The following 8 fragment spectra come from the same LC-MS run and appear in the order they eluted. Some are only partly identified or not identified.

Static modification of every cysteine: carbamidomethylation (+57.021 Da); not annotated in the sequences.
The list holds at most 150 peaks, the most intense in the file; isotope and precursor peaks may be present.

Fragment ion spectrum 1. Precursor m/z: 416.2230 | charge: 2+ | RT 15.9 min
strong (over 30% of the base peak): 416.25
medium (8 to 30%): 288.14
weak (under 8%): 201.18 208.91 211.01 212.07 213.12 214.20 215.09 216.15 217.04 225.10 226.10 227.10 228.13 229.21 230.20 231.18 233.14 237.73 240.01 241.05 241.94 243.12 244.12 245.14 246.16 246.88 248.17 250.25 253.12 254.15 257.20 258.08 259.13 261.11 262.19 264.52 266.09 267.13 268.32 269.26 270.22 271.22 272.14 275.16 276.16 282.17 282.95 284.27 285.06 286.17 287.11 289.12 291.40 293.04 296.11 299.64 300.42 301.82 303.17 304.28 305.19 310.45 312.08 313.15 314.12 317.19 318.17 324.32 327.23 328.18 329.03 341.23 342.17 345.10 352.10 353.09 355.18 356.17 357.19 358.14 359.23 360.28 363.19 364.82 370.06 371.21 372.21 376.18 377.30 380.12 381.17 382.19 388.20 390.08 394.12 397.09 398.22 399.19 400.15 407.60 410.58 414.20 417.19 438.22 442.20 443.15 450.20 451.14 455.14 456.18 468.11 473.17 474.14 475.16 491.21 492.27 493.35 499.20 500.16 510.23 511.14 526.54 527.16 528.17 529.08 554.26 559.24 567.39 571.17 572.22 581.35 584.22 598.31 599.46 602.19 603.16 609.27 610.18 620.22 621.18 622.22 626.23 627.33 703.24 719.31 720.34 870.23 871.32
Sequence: KMVPDNK
Match probability: 70%
Other contenders: -
Fragment ions:
y4: 473.17
y2: 261.11
y3: 376.18
y5: 572.22
y3 13C: 377.30
b3-H2O: 341.23
b5: 571.17

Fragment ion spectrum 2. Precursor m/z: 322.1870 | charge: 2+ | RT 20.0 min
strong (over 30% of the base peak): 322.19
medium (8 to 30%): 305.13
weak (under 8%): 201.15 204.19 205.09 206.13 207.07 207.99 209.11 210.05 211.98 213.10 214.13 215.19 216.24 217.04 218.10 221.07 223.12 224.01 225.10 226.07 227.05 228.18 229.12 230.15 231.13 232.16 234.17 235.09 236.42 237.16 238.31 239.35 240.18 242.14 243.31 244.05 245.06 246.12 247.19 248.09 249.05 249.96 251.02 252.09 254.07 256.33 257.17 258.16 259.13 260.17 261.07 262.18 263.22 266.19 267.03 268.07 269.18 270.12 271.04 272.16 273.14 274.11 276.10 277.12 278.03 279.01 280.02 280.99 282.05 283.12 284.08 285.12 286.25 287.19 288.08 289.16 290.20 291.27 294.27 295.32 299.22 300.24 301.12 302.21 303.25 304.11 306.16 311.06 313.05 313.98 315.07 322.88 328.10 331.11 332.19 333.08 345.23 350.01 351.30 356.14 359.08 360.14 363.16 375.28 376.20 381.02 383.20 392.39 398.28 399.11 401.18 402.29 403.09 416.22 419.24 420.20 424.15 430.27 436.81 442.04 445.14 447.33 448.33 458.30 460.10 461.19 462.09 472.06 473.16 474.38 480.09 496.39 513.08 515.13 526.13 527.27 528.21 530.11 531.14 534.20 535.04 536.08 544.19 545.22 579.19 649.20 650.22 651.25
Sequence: unknown

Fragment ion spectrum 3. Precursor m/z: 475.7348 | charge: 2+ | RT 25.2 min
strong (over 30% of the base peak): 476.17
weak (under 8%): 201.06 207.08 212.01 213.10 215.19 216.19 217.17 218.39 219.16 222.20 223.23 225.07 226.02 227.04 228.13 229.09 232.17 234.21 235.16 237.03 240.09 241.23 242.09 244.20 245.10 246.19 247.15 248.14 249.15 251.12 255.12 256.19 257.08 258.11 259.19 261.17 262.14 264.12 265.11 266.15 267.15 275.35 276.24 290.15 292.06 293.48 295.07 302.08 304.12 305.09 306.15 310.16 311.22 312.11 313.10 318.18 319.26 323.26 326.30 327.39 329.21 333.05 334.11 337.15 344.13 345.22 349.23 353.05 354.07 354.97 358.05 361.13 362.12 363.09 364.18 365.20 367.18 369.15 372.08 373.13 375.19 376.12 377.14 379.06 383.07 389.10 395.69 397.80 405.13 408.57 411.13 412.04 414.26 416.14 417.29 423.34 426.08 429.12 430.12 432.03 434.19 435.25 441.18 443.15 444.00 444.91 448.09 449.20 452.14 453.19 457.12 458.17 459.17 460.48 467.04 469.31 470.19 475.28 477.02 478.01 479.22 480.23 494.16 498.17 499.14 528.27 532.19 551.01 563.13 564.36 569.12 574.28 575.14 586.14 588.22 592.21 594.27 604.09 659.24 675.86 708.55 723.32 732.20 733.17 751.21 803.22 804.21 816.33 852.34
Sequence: FAYASTYK
Match probability: 95%
Other contenders: -
Fragment ions:
y6: 732.20
b2: 219.16
y5: 569.12
parent-H2O²⁺: 467.04
y4: 498.17
y2: 310.16
y7: 803.22
y6 13C: 733.17
y3: 411.13
y7 13C: 804.21
a3: 354.07
y4 13C: 499.14

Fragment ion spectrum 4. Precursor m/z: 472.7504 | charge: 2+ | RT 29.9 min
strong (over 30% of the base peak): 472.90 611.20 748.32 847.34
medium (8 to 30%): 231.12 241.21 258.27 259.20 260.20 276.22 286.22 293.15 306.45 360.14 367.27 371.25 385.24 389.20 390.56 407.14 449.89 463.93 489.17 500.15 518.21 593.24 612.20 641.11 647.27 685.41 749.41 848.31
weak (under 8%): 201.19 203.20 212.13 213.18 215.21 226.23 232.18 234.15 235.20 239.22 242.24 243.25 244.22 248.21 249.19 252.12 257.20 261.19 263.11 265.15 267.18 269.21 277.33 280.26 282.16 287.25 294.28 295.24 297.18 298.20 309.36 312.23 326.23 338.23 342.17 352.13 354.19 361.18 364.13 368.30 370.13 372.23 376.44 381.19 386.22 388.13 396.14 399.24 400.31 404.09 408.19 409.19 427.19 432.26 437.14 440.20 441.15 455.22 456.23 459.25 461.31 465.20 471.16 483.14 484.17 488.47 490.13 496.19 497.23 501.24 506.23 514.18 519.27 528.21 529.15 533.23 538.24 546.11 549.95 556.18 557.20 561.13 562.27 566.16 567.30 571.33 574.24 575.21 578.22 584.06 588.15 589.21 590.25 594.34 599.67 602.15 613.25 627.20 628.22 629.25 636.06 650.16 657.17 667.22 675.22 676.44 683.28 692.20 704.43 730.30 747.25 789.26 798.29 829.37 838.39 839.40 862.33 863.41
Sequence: none found

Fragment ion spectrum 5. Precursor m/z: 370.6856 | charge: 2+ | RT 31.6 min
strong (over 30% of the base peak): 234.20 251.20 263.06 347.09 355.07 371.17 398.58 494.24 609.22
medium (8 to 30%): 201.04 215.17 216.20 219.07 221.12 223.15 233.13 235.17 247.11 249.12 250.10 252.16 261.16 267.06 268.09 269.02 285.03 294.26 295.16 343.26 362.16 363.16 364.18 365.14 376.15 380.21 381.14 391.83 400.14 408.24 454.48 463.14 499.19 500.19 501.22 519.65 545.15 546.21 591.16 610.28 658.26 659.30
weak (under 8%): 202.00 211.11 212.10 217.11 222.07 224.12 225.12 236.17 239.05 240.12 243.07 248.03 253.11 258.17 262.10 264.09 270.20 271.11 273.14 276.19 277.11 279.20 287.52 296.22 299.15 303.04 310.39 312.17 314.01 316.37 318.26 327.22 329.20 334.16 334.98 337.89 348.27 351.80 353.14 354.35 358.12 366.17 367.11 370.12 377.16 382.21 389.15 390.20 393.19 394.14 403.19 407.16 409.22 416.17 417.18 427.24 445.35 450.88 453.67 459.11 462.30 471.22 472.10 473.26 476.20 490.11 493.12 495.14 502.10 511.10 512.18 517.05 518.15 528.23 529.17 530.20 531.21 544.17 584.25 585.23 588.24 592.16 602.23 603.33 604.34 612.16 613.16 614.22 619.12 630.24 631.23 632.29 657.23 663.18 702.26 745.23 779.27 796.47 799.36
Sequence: unassigned

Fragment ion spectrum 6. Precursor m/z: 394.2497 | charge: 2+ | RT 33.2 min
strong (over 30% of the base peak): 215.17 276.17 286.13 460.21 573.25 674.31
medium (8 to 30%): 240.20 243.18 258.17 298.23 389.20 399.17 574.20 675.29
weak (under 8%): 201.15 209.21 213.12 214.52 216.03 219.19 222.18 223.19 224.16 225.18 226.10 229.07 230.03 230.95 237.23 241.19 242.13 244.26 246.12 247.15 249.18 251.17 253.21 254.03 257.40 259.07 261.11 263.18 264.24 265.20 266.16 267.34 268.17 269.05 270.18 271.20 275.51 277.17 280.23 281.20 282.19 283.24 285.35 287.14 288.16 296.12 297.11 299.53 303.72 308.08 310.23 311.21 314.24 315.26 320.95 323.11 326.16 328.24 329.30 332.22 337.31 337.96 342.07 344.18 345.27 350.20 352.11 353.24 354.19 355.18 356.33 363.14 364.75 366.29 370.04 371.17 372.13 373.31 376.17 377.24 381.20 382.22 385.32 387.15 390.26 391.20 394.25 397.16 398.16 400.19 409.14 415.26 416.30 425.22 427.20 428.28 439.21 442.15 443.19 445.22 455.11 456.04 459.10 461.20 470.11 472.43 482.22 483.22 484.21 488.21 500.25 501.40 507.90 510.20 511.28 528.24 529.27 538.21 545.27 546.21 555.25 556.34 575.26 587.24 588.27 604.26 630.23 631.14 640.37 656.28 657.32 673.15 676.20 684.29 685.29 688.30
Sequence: ITLAIEK
Match probability: 90%
Other contenders: -
Fragment ions:
y6: 674.31
y5: 573.25
y4: 460.21
y2: 276.17
b2: 215.17
y3: 389.20
y2-H2O: 258.17
y6 13C: 675.29
y5 13C: 574.20
b4: 399.17
y6-H2O: 656.28
y4 13C: 461.20
b3-H2O: 310.23
y3 13C: 390.26
b4-H2O: 381.20
b4 13C: 400.19
b4-H2O 13C: 382.22
y6-H2O 13C: 657.32

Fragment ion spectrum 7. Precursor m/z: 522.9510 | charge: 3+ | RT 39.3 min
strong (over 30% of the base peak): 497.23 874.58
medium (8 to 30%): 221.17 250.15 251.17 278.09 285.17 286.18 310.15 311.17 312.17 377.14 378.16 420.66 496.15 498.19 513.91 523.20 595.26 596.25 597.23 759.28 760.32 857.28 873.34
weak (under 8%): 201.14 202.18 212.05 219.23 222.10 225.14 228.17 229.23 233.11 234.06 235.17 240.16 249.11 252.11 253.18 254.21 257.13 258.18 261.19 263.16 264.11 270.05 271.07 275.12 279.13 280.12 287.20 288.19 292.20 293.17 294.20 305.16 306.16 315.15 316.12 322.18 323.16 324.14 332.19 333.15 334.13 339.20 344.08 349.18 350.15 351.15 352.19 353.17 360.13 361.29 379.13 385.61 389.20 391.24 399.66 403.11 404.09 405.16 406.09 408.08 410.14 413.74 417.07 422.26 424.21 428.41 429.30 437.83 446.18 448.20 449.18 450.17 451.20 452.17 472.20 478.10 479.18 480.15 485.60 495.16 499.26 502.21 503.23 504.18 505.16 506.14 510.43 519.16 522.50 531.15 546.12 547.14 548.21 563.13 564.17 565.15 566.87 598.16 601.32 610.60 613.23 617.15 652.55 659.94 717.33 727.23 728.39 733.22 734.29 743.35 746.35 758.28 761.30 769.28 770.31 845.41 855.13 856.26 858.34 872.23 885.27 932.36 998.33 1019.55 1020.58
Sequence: TFVSISSVEDLNKK
Match probability: 75%
Other contenders: -
Fragment ions:
a2: 221.17
y9: 1019.55
b2: 249.11
y6: 746.35
y9 13C: 1020.58
y2: 275.12
y7: 845.41

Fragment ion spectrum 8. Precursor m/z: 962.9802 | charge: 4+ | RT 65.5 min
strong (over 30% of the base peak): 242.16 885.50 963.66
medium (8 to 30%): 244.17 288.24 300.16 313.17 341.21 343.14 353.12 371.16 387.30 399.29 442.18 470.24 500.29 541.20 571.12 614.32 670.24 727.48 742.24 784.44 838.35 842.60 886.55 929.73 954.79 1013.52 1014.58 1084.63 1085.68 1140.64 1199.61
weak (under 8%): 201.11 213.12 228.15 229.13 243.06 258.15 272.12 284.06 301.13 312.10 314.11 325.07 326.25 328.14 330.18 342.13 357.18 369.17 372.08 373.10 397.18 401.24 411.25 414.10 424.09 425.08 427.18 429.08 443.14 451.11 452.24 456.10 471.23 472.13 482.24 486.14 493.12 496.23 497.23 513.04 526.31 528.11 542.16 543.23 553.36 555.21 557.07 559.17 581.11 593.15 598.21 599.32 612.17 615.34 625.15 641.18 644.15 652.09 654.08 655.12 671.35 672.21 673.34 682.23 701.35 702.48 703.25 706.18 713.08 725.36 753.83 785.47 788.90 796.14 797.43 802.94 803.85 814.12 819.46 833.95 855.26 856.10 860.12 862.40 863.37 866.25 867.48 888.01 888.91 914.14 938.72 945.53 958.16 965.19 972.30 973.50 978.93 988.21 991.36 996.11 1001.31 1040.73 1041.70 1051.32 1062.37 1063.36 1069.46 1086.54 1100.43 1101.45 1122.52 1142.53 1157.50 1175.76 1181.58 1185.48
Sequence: not identified

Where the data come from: The biological source of the sample is Bacillus subtilis subsp. subtilis NCIB 3610 = ATCC 6051 = DSM 10. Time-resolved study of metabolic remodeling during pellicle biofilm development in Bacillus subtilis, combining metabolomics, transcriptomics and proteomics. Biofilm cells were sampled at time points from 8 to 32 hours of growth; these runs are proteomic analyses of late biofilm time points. Recorded for this sample: strain: NCIB 3610; material: pellicle biofilm cells; time: 28 h. Enzymatic digestion was performed using trypsin. Fragmented using HCD. Fragments were measured at unit resolution, so match them within 0.5 m/z.